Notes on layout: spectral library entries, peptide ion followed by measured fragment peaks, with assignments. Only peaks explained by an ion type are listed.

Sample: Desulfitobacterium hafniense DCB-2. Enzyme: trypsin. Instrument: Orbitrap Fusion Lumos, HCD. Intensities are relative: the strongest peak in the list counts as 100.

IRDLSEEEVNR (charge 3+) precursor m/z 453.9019
    714.380	28 (b(6))
    686.385	33 (a(6))
    646.317	34 (y(5))
    585.337	28 (b(5))
    567.327	35 (b(5)-H2O)
    557.343	21 (a(5))
    517.275	58 (y(4))
    498.305	22 (b(4))
    470.310	23 (a(4))
    388.232	65 (y(3))
    385.221	67 (b(3))
    289.163	40 (y(2))
    272.136	33 (y(2)-NH3)
    253.167	22 (b(2)-NH3)
    175.120	100 (y(1))
    158.093	59 (y(1)-NH3)
    112.087	22 (R-NH3 immonium)
    102.055	54 (E immonium)
How sure: 0.99

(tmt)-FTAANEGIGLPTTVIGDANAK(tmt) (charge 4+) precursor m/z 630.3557
    1203.659	17 (b(10))
    1090.574	38 (b(9))
    1033.552	13 (b(8))
    920.469	100 (b(7))
    917.527	39 (y(7))
    863.449	24 (b(6))
    804.443	73 (y(6))
    747.421	17 (y(5))
    734.405	64 (b(5))
    632.395	32 (y(4))
    620.362	54 (b(4))
    561.358	36 (y(3))
    559.330	20 (y(9)++)
    549.325	43 (b(3))
    544.331	14 (y(3)-NH3)
    478.287	22 (b(2))
    447.314	50 (y(2))
    399.225	23 (int. PTTV)
    376.277	74 (y(1))
    371.230	12 (int. TVIG)
    300.156	19 (int. EGI)
    282.146	45 (int. EGI-H2O)
    230.171	65 (intact tag)
    171.113	16 (int. GI)
    120.081	38 (F immonium)
    102.055	15 (E immonium)
How sure: 0.99

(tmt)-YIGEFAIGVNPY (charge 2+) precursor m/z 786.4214
    1293.708	4 (b(10))
    1179.661	5 (b(9))
    1151.667	4 (a(9))
    1080.594	45 (b(8))
    1023.573	22 (b(7))
    995.577	5 (a(7))
    910.489	100 (b(6))
    892.477	3 (b(6)-H2O)
    882.493	13 (a(6))
    839.452	76 (b(5))
    811.456	18 (a(5))
    692.383	70 (b(4))
    664.389	13 (a(4))
    563.340	12 (b(3))
    506.319	21 (b(2))
    478.324	5 (a(2))
    393.235	31 (b(1))
    393.178	4 (y(3))
    376.152	5 (y(3)-NH3)
    375.167	3 (y(3)-H2O)
    365.240	8 (a(1))
    279.135	74 (y(2))
    230.171	30 (intact tag)
    212.103	3 (int. NP)
    184.108	3 (int. NP-CO)
    182.082	4 (y(1))
    157.098	3 (int. GV)
    136.076	4 (Y immonium)
    120.081	14 (F immonium)
How sure: 0.99

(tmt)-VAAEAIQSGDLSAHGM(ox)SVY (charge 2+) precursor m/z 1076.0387
    1425.761	9 (b(13)-H2O 13C)
    1424.761	6 (b(13)-H2O)
    1371.735	9 (b(12))
    1285.706	12 (b(11) 13C)
    1284.703	9 (b(11))
    1171.619	40 (b(10))
    999.570	11 (b(8))
    912.538	29 (b(7))
    819.432	8 (b(15)++ 13C)
    818.931	6 (b(15)++)
    784.479	57 (b(6))
    756.484	9 (a(6))
    671.395	100 (b(5))
    645.301	13 (y(6)-CH4SO)
    643.400	8 (a(5))
    600.357	67 (b(4))
    572.363	12 (a(4))
    471.315	32 (b(3))
    400.277	38 (b(2))
    388.148	8 (int. QSGD)
    353.158	6 (int. SAHG)
    329.240	34 (b(1))
    301.245	30 (a(1))
    296.136	6 (int. SAH)
    278.125	11 (int. SAH-H2O)
    272.125	6 (int. AAE)
    266.125	8 (int. AHG)
    230.171	51 (intact tag)
    209.104	11 (int. AH)
    195.088	22 (int. HG)
    181.109	6 (int. AH-CO)
    110.072	64 (H immonium)
How sure: 0.98